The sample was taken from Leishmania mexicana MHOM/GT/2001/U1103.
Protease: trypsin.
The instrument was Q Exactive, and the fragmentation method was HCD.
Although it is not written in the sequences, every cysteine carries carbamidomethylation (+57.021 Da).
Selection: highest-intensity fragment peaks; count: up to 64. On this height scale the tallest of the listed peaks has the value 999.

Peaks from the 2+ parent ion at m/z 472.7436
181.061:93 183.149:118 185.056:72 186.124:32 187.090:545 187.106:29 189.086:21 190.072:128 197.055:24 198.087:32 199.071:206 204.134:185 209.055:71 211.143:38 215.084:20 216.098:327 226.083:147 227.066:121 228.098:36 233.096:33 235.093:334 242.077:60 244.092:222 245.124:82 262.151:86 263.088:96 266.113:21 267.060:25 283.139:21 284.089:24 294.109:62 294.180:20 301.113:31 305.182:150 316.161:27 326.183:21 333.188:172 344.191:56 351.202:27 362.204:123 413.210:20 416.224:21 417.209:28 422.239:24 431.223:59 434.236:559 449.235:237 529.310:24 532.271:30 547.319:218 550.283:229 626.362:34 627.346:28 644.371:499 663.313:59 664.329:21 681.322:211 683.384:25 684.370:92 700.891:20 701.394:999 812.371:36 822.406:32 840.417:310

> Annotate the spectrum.
262.151	y2 +SR
333.188	y3 +A
434.236	y4 +T
547.319	y5 +L
644.371	y6 +P
701.394	y7 +G
351.202	y7++
244.092	b2 +NE
301.113	b3 +G
245.124	y2-NH3
316.161	y3-NH3
416.224	y4-H2O
417.209	y4-NH3
529.310	y5-H2O
626.362	y6-H2O
627.346	y6-NH3
683.384	y7-H2O
684.370	y7-NH3
226.083	b2-H2O
227.066	b2-NH3
284.089	b3-NH3
216.098	a2
183.149	PL-CO internal
211.143	PL internal

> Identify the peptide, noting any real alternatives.
NEGPLTASR (near certain)
Probably mixed in: MMMTSGTGK (2+), giving y2 204.134, b2 263.088, y3 305.182, y4 362.204, y5 449.235, y6 550.283, y7 681.322